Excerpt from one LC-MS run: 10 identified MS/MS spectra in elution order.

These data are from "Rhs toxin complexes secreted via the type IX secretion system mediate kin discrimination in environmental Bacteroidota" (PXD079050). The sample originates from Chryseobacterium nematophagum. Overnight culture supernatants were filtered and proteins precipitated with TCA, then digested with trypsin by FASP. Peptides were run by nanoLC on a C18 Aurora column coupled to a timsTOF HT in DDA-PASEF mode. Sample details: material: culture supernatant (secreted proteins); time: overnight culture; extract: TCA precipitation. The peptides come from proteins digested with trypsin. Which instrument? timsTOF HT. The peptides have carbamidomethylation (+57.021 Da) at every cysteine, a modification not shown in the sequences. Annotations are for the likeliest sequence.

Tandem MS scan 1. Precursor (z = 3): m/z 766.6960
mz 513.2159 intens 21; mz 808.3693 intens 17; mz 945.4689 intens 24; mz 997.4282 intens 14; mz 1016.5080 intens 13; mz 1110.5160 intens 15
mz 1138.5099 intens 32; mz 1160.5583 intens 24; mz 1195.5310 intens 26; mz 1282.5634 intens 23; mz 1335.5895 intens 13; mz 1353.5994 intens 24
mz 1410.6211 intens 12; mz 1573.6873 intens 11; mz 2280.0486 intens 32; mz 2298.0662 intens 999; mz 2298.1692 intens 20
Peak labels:
m/z 2298.0662: precursor
m/z 1138.5099: b_11
m/z 1195.5310: b_12
m/z 1160.5583: y_11
m/z 945.4689: y_8
m/z 1353.5994: b_14
m/z 1282.5634: b_13
m/z 513.2159: b_10 2+
m/z 808.3693: b_8
m/z 1110.5160: a_11
m/z 1335.5895: b_14-H2O
m/z 1016.5080: y_9
m/z 1410.6211: b_15
m/z 1573.6873: b_16
First choice: VGGDRDAHGCIGSAGYTYSQVK
Conf.: 90%
Also possible: -
Cleavages seen: 8 of 21
Measured neutral mass: 2297.066 Da

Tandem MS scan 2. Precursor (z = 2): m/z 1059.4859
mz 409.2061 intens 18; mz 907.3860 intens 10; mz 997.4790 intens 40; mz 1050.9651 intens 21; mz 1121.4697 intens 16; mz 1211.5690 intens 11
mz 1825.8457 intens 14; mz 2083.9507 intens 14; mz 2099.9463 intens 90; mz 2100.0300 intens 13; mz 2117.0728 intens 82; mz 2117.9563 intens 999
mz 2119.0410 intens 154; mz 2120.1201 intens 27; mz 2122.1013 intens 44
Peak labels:
m/z 997.4790: y_8
m/z 1050.9651: precursor-NH3 2+
m/z 409.2061: y_3
m/z 1121.4697: b_9
m/z 1825.8457: y_15
m/z 1211.5690: y_10
m/z 907.3860: b_7
First choice: EYKENQDVDPNMFVFDK
Conf.: 90%
Also possible: -
Cleavages seen: 4 of 16
Measured neutral mass: 2116.957 Da

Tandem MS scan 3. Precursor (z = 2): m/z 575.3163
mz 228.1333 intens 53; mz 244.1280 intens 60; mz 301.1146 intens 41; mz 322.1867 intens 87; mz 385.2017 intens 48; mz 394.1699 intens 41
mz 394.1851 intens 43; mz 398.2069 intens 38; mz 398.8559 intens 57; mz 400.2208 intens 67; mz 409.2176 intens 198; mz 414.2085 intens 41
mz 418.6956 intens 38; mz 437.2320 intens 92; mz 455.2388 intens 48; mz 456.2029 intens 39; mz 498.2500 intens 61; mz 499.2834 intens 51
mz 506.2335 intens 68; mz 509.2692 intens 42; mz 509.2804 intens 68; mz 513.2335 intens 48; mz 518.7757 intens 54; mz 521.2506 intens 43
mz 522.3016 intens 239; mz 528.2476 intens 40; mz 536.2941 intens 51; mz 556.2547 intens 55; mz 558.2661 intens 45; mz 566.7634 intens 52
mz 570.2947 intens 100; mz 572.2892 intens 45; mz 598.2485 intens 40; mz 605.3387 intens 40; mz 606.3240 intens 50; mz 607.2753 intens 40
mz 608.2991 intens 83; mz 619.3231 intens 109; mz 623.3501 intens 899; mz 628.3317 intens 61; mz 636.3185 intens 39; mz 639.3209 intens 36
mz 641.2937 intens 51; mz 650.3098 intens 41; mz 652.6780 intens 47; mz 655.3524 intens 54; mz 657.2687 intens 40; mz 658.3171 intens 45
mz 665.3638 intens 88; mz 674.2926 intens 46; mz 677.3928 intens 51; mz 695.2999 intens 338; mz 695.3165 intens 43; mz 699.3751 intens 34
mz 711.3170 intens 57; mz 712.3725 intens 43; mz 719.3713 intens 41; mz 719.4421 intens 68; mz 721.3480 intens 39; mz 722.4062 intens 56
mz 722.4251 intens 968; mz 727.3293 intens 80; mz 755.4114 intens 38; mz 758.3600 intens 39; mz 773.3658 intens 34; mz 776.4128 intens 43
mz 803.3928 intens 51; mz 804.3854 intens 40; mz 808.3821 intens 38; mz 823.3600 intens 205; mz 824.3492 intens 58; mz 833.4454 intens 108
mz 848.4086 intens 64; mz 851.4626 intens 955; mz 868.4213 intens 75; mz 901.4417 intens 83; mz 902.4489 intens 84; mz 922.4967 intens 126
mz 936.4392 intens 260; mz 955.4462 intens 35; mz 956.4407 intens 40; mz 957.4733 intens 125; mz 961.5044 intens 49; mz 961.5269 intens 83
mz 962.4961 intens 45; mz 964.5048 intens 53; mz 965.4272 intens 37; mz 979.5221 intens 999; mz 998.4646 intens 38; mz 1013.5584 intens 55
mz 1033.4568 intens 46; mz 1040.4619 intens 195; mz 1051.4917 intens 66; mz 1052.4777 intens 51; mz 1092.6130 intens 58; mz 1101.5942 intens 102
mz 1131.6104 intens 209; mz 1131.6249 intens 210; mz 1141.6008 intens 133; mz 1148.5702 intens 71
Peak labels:
m/z 979.5221: y_9
m/z 722.4251: y_6
m/z 851.4626: y_7
m/z 623.3501: y_5
m/z 522.3016: y_4
m/z 409.2176: y_3
m/z 922.4967: y_8
m/z 833.4454: y_7-H2O
m/z 628.3317: b_7
m/z 1092.6130: y_10
m/z 228.1333: b_3
m/z 606.3240: y_5-NH3
m/z 961.5044: y_9-H2O
m/z 962.4961: y_9-NH3
m/z 509.2692: b_6-H2O
m/z 605.3387: y_5-H2O
First choice: GLGAEVTLFSR
Conf.: 99%
Also possible: -
Cleavages seen: 8 of 10
Measured neutral mass: 1148.618 Da

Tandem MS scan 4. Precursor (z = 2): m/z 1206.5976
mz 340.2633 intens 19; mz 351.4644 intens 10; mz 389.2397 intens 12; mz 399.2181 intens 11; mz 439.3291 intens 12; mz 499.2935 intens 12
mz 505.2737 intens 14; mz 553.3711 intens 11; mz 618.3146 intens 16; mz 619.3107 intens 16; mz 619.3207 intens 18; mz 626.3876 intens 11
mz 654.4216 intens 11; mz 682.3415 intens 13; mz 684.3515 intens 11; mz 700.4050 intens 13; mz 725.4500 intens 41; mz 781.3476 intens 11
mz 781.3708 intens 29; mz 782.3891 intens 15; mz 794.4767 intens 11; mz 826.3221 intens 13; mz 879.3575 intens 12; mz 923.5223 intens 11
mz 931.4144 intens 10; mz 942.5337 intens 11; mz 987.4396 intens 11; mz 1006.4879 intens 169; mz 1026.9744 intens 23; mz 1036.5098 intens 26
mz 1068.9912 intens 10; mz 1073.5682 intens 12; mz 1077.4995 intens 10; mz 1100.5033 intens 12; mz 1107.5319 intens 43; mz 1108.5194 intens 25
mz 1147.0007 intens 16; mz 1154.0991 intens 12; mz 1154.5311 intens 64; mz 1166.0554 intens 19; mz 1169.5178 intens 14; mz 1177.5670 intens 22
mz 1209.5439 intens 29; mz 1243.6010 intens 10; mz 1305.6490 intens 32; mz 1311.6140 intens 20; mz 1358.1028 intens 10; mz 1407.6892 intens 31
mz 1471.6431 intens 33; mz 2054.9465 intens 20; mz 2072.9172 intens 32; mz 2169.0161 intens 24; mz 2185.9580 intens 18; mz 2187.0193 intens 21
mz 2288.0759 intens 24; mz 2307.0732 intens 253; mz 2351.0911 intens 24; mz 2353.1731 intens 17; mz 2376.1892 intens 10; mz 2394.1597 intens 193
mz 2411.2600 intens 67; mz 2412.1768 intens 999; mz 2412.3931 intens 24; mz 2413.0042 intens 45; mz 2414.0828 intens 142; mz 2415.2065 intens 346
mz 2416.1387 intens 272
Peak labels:
m/z 2412.1768: precursor
m/z 1006.4879: y_8
m/z 1107.5319: y_9
m/z 725.4500: b_7
m/z 1471.6431: y_12
m/z 1305.6490: b_12
m/z 2072.9172: y_18
m/z 781.3708: y_6
m/z 2169.0161: y_19-NH3
m/z 2054.9465: y_18-H2O
m/z 1311.6140: y_11
m/z 340.2633: b_3
m/z 618.3146: y_5
m/z 439.3291: b_4
m/z 389.2397: y_3
m/z 654.4216: b_6
m/z 987.4396: y_17 2+
m/z 923.5223: b_9-H2O
m/z 553.3711: b_5
m/z 794.4767: b_8-H2O
First choice: ILIVNTASECGFTPQYNDLEK
Conf.: 99%
Also possible: -
Cleavages seen: 12 of 20
Measured neutral mass: 2411.181 Da

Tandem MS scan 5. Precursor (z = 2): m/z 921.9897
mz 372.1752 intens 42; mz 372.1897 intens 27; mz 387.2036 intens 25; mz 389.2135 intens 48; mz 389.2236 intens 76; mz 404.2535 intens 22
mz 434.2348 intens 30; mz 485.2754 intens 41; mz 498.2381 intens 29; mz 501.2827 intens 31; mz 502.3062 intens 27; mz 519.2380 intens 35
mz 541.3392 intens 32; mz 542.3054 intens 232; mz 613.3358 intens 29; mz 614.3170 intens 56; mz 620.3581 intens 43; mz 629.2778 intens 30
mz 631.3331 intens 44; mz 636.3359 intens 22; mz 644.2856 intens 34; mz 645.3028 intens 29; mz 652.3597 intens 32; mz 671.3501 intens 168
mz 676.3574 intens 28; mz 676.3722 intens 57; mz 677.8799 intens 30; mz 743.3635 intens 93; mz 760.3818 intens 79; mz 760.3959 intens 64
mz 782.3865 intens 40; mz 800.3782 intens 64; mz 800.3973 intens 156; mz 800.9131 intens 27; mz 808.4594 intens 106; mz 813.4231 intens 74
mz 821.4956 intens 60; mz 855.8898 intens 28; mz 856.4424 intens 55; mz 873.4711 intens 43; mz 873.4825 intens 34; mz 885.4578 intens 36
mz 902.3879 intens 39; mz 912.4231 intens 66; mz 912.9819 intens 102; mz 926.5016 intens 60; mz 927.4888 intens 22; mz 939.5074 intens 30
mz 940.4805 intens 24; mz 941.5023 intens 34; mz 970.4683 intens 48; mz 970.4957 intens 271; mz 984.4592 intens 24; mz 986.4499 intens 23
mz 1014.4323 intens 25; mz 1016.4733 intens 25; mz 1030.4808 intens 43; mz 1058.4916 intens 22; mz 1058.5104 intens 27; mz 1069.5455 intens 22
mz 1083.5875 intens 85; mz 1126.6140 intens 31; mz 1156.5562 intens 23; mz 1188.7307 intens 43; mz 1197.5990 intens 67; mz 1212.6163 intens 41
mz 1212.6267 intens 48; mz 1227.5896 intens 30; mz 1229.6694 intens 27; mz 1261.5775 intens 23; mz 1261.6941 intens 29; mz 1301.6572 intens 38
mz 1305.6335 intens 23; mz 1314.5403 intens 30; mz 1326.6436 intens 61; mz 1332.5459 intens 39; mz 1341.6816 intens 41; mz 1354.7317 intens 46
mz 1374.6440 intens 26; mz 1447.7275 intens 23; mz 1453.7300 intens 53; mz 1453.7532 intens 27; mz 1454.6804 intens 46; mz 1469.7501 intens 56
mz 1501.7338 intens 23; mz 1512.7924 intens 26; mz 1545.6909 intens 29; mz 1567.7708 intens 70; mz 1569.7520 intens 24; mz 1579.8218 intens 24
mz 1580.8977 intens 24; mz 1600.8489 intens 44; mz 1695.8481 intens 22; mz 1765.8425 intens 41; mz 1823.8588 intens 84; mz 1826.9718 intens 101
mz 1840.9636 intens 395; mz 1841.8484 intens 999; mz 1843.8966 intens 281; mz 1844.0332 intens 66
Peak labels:
m/z 970.4957: y_9
m/z 542.3054: y_5
m/z 671.3501: y_6
m/z 800.3973: y_7
m/z 912.9819: precursor-H2O 2+
m/z 743.3635: b_6-NH3
m/z 1083.5875: y_10
m/z 760.3818: b_6
m/z 614.3170: b_5-NH3
m/z 856.4424: b_7-NH3
m/z 389.2135: b_3
m/z 1212.6267: y_11
m/z 631.3331: b_5
m/z 873.4711: b_7
m/z 372.1752: internal LEE
m/z 485.2754: b_4-NH3
m/z 1341.6816: y_12
m/z 782.3865: y_7-H2O
m/z 1301.6572: b_11
m/z 613.3358: b_5-H2O
m/z 372.1897: b_3-NH3
m/z 502.3062: b_4
First choice: QIFLEELGLEEPGVNR
Conf.: 99%
Also possible: -
Cleavages seen: 8 of 15
Measured neutral mass: 1841.965 Da

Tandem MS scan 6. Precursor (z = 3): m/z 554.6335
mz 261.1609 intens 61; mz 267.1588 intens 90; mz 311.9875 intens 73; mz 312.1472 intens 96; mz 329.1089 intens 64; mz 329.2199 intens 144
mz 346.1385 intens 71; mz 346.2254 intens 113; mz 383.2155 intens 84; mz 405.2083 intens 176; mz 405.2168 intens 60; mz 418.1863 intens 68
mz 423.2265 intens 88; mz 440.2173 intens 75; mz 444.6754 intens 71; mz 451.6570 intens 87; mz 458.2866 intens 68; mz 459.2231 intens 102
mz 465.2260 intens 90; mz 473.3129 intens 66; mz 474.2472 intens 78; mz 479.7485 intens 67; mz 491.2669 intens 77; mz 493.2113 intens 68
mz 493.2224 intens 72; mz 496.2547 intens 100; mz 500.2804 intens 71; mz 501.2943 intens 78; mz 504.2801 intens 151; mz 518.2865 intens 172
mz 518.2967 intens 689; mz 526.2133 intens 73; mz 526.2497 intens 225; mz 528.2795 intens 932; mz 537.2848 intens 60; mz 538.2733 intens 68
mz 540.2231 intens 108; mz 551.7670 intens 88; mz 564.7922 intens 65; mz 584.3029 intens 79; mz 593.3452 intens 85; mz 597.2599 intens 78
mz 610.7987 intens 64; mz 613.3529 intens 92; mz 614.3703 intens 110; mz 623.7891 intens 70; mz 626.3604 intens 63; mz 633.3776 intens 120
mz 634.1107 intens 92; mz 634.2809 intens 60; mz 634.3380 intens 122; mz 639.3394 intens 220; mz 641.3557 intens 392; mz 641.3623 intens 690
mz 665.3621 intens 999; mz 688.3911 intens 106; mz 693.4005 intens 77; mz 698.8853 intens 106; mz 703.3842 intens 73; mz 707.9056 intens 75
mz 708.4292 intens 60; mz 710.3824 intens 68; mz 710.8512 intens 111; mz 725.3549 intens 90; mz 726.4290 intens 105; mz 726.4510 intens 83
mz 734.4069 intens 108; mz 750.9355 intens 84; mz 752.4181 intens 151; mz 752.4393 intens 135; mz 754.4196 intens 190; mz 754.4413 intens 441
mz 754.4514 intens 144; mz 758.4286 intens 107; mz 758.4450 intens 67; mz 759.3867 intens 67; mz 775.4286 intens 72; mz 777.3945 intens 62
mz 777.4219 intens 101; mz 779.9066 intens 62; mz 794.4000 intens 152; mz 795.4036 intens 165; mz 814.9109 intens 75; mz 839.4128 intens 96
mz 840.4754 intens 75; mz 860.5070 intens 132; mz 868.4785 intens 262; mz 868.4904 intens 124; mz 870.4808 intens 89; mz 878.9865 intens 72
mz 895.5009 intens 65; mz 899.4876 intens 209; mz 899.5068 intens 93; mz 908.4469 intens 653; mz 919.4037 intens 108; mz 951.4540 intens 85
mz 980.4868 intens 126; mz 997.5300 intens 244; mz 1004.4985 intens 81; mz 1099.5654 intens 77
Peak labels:
m/z 665.3621: y_5
m/z 528.2795: b_4
m/z 641.3623: b_5
m/z 518.2967: y_4
m/z 908.4469: y_7
m/z 754.4413: b_6
m/z 997.5300: b_8
m/z 405.2083: y_3
m/z 794.4000: y_6
m/z 868.4904: b_7
m/z 726.4510: a_6
m/z 1004.4985: y_8-NH3
m/z 500.2804: y_4-H2O
First choice: RIEELLNEFLETR
Conf.: 99%
Also possible: -
Cleavages seen: 7 of 12
Measured neutral mass: 1660.879 Da

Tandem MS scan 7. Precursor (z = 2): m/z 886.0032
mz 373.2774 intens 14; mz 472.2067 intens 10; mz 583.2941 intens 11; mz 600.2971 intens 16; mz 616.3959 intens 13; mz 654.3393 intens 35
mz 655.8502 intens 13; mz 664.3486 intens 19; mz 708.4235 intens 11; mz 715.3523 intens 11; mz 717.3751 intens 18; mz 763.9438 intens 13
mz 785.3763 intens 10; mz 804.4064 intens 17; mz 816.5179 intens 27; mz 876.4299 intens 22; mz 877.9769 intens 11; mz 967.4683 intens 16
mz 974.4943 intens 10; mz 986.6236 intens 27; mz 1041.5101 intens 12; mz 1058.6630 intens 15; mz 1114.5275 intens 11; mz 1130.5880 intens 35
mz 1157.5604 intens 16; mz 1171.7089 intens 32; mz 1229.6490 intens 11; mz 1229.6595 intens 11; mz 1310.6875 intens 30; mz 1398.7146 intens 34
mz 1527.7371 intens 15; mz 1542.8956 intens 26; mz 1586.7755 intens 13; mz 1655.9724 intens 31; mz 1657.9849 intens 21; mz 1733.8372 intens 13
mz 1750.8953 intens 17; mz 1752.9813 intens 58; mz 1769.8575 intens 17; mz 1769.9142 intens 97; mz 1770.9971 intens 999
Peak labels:
m/z 1770.9971: precursor
m/z 1398.7146: b_14
m/z 1171.7089: y_12
m/z 1655.9724: y_16
m/z 986.6236: y_10
m/z 816.5179: y_8
m/z 1542.8956: y_15
m/z 664.3486: b_13 2+
m/z 600.2971: b_5
m/z 373.2774: y_3
m/z 616.3959: y_6
m/z 785.3763: b_7
m/z 472.2067: b_4
First choice: DLQDKNAVASITAALLK
Conf.: 90%
Also possible: -
Cleavages seen: 9 of 16
Measured neutral mass: 1769.992 Da
Looks chimeric with: ALGVGADAFYSLVDNEK [z=2] - y_6 717.3751, y_7 804.4064, y_8 967.4683, y_14 1527.7371

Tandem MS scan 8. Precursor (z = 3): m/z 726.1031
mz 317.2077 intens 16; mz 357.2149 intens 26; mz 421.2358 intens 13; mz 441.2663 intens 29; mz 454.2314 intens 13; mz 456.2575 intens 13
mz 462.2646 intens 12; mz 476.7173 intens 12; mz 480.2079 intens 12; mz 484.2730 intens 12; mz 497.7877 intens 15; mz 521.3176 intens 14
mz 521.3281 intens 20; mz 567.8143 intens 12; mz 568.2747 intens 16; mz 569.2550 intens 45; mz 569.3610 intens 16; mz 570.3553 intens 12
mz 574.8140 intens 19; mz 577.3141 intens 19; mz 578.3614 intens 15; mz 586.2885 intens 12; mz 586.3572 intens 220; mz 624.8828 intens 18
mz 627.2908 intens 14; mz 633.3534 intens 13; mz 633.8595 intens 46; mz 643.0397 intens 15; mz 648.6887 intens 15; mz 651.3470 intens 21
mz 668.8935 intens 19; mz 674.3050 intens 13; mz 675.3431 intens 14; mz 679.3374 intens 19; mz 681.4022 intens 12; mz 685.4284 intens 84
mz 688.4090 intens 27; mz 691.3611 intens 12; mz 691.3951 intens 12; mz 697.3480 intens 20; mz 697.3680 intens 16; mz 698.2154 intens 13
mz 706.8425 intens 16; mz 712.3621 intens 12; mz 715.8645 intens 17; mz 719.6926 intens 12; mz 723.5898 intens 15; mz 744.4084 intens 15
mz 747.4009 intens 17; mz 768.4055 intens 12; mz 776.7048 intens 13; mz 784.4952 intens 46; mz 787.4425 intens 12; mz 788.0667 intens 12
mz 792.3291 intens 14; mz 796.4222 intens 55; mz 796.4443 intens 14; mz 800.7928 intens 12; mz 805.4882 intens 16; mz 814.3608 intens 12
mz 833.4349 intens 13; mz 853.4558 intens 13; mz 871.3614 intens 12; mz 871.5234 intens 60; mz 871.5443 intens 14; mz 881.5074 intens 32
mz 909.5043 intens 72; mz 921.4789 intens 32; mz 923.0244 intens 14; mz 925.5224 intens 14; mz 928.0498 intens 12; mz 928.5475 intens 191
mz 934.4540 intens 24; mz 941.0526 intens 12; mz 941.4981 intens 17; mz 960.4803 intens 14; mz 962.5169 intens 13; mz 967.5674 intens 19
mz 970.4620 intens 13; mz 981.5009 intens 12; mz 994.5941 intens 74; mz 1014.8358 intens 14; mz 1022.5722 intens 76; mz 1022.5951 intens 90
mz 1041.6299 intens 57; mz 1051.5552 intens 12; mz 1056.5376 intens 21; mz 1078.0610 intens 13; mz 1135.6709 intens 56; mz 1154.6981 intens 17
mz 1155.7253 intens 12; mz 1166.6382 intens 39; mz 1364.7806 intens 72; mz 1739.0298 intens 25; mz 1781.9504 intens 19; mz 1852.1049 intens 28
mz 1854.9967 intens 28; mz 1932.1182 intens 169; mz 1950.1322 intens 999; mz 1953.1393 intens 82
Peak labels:
m/z 1950.1322: y_18
m/z 586.3572: y_5
m/z 928.5475: y_9
m/z 1932.1182: y_18-H2O
m/z 1022.5951: b_9
m/z 685.4284: y_6
m/z 994.5941: a_9
m/z 871.5234: y_8
m/z 1041.6299: y_10
m/z 1135.6709: b_10
m/z 784.4952: y_7
m/z 569.2550: internal PNEID
m/z 688.4090: y_19 3+
m/z 357.2149: internal IDK
m/z 1739.0298: y_16
m/z 697.3480: internal PNEIDK
m/z 624.8828: b_11 2+
m/z 805.4882: y_15 2+
m/z 521.3176: y_10 2+
m/z 454.2314: internal IPNE
m/z 456.2575: y_9-NH3 2+
m/z 462.2646: b_8 2+
First choice: IIPNEIDKVIIGSVVPQLTK
Conf.: 99%
Also possible: -
Cleavages seen: 12 of 19
Measured neutral mass: 2175.287 Da

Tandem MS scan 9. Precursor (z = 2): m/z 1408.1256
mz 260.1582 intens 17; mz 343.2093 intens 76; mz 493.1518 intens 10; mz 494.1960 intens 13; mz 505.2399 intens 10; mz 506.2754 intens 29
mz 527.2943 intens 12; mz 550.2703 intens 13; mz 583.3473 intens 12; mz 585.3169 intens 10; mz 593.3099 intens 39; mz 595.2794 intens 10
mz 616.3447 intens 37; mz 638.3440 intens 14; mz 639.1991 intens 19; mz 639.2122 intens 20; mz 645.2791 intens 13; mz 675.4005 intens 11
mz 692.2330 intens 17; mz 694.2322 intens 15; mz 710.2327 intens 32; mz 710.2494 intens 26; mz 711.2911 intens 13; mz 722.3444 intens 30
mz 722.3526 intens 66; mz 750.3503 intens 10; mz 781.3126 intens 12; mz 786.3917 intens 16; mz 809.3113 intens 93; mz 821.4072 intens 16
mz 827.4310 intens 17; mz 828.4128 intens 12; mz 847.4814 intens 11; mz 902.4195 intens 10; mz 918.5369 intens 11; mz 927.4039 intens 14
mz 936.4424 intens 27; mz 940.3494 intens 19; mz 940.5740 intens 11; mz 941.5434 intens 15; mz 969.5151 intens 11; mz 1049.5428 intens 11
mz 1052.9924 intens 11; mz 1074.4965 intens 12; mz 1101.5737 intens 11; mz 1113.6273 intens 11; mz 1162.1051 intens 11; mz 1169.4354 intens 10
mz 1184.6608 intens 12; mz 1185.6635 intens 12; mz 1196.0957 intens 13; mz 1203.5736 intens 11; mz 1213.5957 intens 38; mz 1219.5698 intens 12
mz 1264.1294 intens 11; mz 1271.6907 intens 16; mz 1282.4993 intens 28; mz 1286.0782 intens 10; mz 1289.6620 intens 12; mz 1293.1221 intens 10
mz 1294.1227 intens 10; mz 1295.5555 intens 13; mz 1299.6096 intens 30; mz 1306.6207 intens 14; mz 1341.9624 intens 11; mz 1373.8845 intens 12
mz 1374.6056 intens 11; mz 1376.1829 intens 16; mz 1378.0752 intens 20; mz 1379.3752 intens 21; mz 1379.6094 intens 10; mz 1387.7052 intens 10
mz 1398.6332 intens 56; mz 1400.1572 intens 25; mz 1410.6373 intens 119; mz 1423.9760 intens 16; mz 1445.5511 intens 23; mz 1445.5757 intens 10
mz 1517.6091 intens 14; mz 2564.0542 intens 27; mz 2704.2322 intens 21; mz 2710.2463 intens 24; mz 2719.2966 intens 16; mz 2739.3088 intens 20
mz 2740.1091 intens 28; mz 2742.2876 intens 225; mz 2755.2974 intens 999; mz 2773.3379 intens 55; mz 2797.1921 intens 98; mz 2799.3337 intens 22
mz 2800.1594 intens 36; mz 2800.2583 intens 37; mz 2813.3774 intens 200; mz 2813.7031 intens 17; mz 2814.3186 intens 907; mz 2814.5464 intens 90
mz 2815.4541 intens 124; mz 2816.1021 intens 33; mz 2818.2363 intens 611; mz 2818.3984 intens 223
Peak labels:
m/z 809.3113: b_7
m/z 343.2093: y_3
m/z 593.3099: y_5
m/z 722.3444: y_6
m/z 1299.6096: y_11
m/z 506.2754: y_4
m/z 1282.4993: b_11
m/z 936.4424: y_8
m/z 710.2494: b_6
m/z 639.2122: b_5
m/z 940.3494: b_8
m/z 692.2330: b_6-H2O
m/z 821.4072: y_7
m/z 1049.5428: y_9
m/z 1445.5757: b_12
m/z 1169.4354: b_10
First choice: NM(+15.99)DDFAVMNDIYASYLDVESYPAR
Conf.: 90%
Also possible: -
Cleavages seen: 15 of 23
Measured neutral mass: 2814.237 Da

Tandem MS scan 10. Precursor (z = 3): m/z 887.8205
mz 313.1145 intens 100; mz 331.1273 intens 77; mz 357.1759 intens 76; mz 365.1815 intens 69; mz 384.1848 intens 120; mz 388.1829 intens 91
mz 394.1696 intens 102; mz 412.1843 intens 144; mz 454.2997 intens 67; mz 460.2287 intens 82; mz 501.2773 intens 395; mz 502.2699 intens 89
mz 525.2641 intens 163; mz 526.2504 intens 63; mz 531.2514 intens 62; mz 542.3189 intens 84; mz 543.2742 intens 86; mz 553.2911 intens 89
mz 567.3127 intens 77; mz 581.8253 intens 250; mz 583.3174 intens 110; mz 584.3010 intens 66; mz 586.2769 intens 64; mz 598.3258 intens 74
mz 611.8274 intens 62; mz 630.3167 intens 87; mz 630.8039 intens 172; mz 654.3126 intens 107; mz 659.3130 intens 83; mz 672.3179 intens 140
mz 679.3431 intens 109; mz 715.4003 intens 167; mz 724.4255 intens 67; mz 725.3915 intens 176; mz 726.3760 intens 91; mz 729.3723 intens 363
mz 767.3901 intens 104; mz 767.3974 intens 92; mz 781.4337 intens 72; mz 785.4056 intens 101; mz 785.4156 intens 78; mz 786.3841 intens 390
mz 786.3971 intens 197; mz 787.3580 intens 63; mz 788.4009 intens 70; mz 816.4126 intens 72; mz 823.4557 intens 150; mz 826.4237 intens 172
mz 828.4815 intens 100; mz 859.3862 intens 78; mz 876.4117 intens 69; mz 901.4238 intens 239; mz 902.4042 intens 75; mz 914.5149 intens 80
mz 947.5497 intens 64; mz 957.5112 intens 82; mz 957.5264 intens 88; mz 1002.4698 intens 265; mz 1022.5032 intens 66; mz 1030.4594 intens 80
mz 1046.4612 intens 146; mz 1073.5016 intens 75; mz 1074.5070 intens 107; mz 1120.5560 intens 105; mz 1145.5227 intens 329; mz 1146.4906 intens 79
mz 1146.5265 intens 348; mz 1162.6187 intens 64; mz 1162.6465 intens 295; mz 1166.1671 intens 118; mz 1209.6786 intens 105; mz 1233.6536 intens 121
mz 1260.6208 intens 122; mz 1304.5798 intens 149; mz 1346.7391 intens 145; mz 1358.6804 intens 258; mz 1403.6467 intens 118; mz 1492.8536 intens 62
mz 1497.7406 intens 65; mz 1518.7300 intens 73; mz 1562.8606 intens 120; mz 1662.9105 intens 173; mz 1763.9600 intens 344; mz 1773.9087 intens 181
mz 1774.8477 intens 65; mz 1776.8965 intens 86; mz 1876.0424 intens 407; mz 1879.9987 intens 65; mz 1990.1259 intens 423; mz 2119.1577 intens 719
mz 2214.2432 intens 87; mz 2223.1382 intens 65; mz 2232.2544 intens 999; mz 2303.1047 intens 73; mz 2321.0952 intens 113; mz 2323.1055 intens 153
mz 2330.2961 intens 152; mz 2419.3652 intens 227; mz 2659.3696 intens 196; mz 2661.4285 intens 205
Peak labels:
m/z 2232.2544: y_20
m/z 2119.1577: y_19
m/z 1990.1259: y_18
m/z 1763.9600: y_16
m/z 1162.6465: y_10
m/z 581.8253: y_10 2+
m/z 2661.4285: precursor
m/z 725.3915: y_6
m/z 1662.9105: y_15
m/z 525.2641: b_5-H2O
m/z 823.4557: y_15-NH3 2+
m/z 412.1843: b_4-H2O
m/z 672.3179: b_6
m/z 1166.1671: y_21 2+
m/z 654.3126: b_6-H2O
m/z 1209.6786: y_22 2+
m/z 767.3901: b_7-H2O
m/z 785.4056: b_7
m/z 313.1145: b_3-H2O
m/z 388.1829: internal TASQ
m/z 2214.2432: y_20-H2O
m/z 543.2742: b_5
m/z 567.3127: y_4
m/z 331.1273: b_3
m/z 781.4337: y_14 2+
m/z 526.2504: b_5-NH3
First choice: ENSVIEIITTASQIPQIVGTEYKK
Conf.: 99%
Also possible: -
Cleavages seen: 12 of 23
Measured neutral mass: 2660.440 Da